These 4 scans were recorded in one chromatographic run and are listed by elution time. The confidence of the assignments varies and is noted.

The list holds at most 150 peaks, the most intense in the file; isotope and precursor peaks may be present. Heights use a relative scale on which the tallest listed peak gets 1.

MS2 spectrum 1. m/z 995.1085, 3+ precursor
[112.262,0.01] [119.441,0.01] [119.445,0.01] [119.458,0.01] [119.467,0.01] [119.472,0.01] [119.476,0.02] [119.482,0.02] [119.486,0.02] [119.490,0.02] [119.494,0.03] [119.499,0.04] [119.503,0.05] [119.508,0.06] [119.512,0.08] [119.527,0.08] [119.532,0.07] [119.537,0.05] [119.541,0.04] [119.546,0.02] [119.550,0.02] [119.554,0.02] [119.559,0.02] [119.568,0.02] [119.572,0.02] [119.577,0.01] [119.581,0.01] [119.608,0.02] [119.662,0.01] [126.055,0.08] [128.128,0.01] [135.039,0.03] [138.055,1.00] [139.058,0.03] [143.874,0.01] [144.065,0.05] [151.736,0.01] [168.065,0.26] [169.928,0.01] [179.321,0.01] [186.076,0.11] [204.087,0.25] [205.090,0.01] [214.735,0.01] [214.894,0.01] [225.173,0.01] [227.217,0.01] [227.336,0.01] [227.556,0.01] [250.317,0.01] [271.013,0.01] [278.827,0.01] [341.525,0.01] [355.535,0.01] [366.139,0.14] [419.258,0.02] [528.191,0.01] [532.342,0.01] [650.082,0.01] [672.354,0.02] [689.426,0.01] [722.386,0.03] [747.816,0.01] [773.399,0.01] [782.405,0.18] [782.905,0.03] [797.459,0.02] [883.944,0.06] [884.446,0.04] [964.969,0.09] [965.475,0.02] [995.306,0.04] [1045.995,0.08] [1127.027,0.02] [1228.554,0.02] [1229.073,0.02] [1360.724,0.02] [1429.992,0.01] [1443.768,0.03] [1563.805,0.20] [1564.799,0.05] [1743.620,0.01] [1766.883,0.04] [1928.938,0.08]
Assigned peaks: 419.258 b1+ +[TMTpro]-N | 532.342 b2+ +L | 797.459 b4+ +HQ | 138.055 oxonium HexNAc fragment | 144.065 oxonium HexNAc fragment | 168.065 oxonium HexNAc-2H2O | 186.076 oxonium HexNAc-H2O | 204.087 oxonium HexNAc | 366.139 oxonium HexHexNAc | 528.191 oxonium Hex2HexNAc | 782.405 Y1++ | 883.944 Y2++ | 964.969 Y3++ | 1045.995 Y4++ | 1127.027 Y5++ | 1360.724 Y0+ | 1563.805 Y1+ | 1766.883 Y2+ | 1928.938 Y3+ | 128.128 reporter | 139.058 oxonium HexNAc fragment isotope | 205.090 oxonium HexNAc isotope | 782.905 Y1++ isotope | 884.446 Y2++ isotope | 965.475 Y3++ isotope | 1564.799 Y1+ isotope
Putative IDs: {"[TMTpro]-NLHQSN[Glycan:HexNAc4Hex5]TSR": "90%"}
Formula: C111[13C]7H196N22[15N]2O64
Precursor mass error: +1.4 ppm
Share of listed intensity explained: 68%
Backbone bonds with an ion: 3 of 8
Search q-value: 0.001
Source protein: Basement membrane-specific heparan sulfate proteoglycan core protein (HSPG2, P98160)
Order taken from the database: H3-Q4, S5-R9

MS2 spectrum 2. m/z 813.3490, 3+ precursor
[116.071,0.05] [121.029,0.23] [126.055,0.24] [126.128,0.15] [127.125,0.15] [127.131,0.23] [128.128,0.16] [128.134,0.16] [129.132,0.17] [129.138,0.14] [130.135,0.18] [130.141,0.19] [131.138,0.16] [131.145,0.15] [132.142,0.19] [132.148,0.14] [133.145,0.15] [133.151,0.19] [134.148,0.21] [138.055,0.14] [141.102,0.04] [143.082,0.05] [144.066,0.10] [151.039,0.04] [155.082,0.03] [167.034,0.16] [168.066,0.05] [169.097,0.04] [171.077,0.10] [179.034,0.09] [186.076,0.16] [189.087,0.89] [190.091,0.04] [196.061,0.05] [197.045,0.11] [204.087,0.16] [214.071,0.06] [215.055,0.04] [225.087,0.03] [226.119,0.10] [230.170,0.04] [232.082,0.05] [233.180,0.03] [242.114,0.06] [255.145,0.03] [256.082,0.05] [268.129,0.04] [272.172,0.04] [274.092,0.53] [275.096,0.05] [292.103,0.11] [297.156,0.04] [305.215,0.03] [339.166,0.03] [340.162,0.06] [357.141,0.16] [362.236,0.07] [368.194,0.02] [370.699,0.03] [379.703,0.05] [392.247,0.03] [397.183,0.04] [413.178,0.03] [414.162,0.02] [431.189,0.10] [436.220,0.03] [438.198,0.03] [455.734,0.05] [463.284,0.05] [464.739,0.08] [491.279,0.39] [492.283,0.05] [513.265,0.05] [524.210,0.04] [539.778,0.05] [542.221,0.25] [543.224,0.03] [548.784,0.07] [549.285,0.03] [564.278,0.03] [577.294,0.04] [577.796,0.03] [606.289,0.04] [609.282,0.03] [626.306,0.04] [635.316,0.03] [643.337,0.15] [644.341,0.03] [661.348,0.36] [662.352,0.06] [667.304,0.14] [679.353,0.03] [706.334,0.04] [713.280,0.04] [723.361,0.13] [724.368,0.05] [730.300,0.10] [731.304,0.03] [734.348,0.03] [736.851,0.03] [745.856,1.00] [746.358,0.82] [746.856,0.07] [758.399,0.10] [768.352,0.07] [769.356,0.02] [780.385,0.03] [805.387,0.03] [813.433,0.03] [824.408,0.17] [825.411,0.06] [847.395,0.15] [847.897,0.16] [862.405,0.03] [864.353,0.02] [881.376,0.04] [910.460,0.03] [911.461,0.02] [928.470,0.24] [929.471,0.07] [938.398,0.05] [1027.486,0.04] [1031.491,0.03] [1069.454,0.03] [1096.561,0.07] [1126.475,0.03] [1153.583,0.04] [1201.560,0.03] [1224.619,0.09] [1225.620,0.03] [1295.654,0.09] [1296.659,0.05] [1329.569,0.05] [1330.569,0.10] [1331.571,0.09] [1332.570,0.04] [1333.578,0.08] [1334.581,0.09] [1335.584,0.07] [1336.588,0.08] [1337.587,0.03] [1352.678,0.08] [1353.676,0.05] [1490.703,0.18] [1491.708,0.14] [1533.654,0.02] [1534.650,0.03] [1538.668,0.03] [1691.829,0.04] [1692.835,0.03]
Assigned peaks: 272.172 y2+ +PR | 626.306 y5+ +PPC[Carbamidomethyl] | 723.361 y6+ +P | 824.408 y7+ +T | 392.247 b1+ +[TMTpro]-S | 667.304 b3+ +C[Carbamidomethyl]D | 768.352 b4+ +T | 255.145 y2-NH3+ | 609.282 y5-NH3+ | 706.334 y6-NH3+ | 847.395 b5-H2O+ | 138.055 oxonium HexNAc fragment | 144.066 oxonium HexNAc fragment | 168.066 oxonium HexNAc-2H2O | 186.076 oxonium HexNAc-H2O | 204.087 oxonium HexNAc | 274.092 oxonium NeuAc-H2O | 292.103 oxonium NeuAc | 745.856 Y0++ | 1490.703 Y0+ | 305.215 tag ion | 126.128 reporter | 127.125 reporter | 127.131 reporter | 128.128 reporter | 128.134 reporter | 129.132 reporter | 129.138 reporter | 130.135 reporter | 130.141 reporter | 131.138 reporter | 131.145 reporter | 132.142 reporter | 132.148 reporter | 133.145 reporter | 133.151 reporter | 134.148 reporter | 275.096 oxonium NeuAc-H2O isotope | 724.368 y6+ isotope | 746.358 Y0++ isotope | 746.856 Y0++ 2nd isotope | 769.356 b4+ isotope | 825.411 y7+ isotope | 1491.708 Y0+ isotope
Putative IDs: {"[TMTpro]-SC[Carbamidomethyl]DTPPPC[Carbamidomethyl]PR with O-linked sugar of composition HexNAc1Hex1NeuAc2 (+947.323 Da) (unlocalised)": "90%"}

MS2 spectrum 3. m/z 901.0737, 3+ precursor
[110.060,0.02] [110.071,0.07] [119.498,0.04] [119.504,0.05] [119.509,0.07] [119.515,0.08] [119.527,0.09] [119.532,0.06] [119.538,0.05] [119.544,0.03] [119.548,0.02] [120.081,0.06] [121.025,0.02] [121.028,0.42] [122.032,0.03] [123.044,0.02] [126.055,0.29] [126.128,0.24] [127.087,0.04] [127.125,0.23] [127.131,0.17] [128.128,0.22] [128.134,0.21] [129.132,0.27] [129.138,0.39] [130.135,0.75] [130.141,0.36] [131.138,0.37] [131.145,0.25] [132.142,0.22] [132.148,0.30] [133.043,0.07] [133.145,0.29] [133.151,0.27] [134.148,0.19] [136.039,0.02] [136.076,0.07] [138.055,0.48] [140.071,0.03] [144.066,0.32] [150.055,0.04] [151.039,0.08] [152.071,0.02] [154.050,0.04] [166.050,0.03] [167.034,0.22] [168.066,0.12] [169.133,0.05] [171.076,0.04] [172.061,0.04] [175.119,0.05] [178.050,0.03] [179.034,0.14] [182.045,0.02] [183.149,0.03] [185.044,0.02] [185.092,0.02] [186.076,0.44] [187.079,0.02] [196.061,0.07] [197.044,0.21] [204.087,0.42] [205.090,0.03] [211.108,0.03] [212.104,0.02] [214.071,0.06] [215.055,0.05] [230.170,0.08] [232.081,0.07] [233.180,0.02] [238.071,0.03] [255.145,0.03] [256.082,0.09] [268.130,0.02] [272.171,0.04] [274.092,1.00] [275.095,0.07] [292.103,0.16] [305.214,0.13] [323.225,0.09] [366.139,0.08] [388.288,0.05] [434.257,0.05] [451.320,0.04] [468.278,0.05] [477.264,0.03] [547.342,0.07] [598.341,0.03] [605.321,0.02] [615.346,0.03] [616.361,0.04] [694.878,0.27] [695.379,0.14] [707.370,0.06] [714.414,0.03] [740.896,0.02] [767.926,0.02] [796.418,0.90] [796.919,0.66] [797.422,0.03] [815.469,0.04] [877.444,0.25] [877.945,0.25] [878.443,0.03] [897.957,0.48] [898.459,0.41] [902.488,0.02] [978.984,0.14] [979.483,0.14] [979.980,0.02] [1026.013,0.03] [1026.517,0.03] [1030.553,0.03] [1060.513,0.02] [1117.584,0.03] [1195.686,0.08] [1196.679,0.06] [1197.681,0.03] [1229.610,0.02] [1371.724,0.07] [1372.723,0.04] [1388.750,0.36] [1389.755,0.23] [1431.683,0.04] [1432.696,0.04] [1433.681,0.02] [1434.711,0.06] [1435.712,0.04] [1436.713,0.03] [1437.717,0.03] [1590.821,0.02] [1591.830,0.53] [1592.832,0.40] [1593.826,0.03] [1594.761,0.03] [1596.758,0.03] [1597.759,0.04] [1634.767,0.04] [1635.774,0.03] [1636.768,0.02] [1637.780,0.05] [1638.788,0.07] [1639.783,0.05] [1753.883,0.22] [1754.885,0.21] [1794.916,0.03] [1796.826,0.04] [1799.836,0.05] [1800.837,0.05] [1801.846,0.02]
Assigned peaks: 175.119 y1+ +R | 272.171 y2+ +P | 468.278 b1+ +[TMTpro]-Y | 615.346 b2+ +F | 714.414 b3+ +V | 815.469 b4+ +T | 1030.553 b6+ +SQ | 1117.584 b7+ +S | 255.145 y2-NH3+ | 138.055 oxonium HexNAc fragment | 144.066 oxonium HexNAc fragment | 168.066 oxonium HexNAc-2H2O | 186.076 oxonium HexNAc-H2O | 204.087 oxonium HexNAc | 274.092 oxonium NeuAc-H2O | 292.103 oxonium NeuAc | 366.139 oxonium HexHexNAc | 694.878 Y0++ | 796.418 Y1++ | 1388.750 Y0+ | 1591.830 Y1+ | 185.092 int(SP) | 120.081 imm. F | 136.076 imm. Y | 305.214 tag ion | 126.128 reporter | 127.125 reporter | 127.131 reporter | 128.128 reporter | 128.134 reporter | 129.132 reporter | 129.138 reporter | 130.135 reporter | 130.141 reporter | 131.138 reporter | 131.145 reporter | 132.142 reporter | 132.148 reporter | 133.145 reporter | 133.151 reporter | 134.148 reporter | 187.079 oxonium HexNAc-H2O isotope | 205.090 oxonium HexNAc isotope | 275.095 oxonium NeuAc-H2O isotope | 695.379 Y0++ isotope | 796.919 Y1++ isotope | 797.422 Y1++ 2nd isotope | 1389.755 Y0+ isotope | 1592.832 Y1+ isotope | 1593.826 Y1+ 2nd isotope
Putative IDs: {"[TMTpro]-YFVTSQSPR and O-linked sugar of composition HexNAc2Hex2NeuAc2 (+1312.455 Da), position not fixed by the fragments": "90%"}

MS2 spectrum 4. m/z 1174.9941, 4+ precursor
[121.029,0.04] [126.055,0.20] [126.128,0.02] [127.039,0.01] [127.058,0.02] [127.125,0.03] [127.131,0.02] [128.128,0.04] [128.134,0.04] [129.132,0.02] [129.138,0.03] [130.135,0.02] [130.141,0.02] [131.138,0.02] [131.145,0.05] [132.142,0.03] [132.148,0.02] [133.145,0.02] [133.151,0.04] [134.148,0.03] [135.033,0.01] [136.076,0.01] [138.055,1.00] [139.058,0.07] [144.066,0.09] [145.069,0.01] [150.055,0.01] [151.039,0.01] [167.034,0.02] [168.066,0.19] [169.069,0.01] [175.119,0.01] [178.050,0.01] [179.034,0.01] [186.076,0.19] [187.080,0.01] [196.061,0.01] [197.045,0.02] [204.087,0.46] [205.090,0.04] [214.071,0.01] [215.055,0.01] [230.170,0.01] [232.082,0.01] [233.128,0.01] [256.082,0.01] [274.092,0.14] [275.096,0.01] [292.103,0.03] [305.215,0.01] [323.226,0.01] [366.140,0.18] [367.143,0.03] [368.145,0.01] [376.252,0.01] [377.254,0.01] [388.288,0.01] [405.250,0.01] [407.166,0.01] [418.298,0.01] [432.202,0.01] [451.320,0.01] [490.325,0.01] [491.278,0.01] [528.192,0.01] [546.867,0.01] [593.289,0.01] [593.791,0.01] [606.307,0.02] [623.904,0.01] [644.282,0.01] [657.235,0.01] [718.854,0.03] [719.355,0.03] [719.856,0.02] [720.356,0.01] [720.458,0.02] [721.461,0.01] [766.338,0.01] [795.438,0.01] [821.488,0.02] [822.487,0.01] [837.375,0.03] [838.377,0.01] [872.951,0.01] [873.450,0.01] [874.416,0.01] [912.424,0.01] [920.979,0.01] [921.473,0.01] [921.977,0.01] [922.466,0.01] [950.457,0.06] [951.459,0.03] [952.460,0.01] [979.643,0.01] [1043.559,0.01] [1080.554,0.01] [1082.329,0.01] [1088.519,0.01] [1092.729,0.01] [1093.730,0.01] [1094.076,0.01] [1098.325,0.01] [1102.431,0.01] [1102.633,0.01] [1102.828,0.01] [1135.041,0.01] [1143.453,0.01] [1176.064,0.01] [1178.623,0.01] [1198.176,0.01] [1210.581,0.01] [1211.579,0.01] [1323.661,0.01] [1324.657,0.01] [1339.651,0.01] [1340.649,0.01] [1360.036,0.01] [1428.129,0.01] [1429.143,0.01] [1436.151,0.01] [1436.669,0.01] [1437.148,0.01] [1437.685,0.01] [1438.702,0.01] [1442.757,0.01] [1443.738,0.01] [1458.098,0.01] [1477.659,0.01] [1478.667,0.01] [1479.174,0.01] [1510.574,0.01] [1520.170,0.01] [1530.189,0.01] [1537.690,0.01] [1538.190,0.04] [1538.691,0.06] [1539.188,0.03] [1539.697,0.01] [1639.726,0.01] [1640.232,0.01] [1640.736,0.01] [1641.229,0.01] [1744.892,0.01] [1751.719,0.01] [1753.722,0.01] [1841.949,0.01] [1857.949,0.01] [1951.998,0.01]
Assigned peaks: none
Putative IDs: not identified

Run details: Species: Homo sapiens. Guanidine HCl extracts of valve leaflets; reduction, alkylation, trypsin/LysC digestion, C18 cleanup, TMTpro 16plex labelling, HILIC-Z glycopeptide enrichment into 16 fractions; nanoLC C18 on Orbitrap Ascend with HCD-alt-EThcD. The digest was prepared with trypsin. Spectra were recorded on Orbitrap Ascend using HCD fragmentation.